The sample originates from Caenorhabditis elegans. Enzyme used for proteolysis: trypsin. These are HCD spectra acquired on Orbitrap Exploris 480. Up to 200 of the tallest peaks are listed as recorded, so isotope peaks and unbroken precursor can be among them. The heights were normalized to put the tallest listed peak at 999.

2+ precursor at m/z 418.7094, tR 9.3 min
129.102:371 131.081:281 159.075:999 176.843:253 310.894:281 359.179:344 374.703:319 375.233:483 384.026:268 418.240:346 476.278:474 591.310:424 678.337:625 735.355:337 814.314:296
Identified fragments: 375.233 is y3; 476.278 is y4; 591.310 is y5; 678.337 is y6; 735.355 is y7; 159.075 is b2; 359.179 is y7-H2O^2+; 131.081 is a2
Hits: {"TGSN(deam)TTVR": 0.99}
Theoretical neutral mass: 835.4036 Da | Bonds covered: 5 of 7 | Protein match: Stress-induced protein 1 (sip-1, Q20363) | Protein positions: 127-134 | Taxon: Caenorhabditis elegans | Precursor neutral mass: 835.404 Da | Order not shown by the fragments: T6-R8